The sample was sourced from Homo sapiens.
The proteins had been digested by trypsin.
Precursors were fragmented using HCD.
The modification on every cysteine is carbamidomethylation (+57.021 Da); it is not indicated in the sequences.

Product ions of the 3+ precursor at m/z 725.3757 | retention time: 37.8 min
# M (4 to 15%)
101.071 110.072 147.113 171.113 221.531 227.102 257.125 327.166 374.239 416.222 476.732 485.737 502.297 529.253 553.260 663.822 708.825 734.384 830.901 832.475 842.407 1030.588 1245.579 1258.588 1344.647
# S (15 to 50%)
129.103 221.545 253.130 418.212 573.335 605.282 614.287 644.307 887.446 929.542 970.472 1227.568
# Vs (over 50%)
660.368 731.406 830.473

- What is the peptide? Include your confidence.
  KSMAPEPTQSSTVVASAQQVK, 99%

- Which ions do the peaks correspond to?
  m/z 101.071: immonium Q
m/z 129.103: y1-18
m/z 147.113: y1
m/z 171.113: internal-VA
m/z 227.102: internal-PE
m/z 257.125: internal-QQ
m/z 327.166: internal-PTQ
m/z 374.239: y3
m/z 418.212: b4
m/z 476.732: b9-18^2
m/z 485.737: b9^2
m/z 502.297: y4
m/z 529.253: b10^2
m/z 553.260: internal-PEPTQ
m/z 573.335: y5
m/z 614.287: b12-18^2
m/z 644.307: b6
m/z 660.368: y6
m/z 663.822: b13-18^2
m/z 731.406: y7
m/z 830.473: y8
m/z 842.407: b8
m/z 929.542: y9
m/z 970.472: b9
m/z 1030.588: y10
m/z 1227.568: b12-18
m/z 1245.579: b12
m/z 1344.647: b13

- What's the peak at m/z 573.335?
  The peak at m/z 573.335 is assigned to y5, which represents the last 5 residues (AQQVK), charge 1+.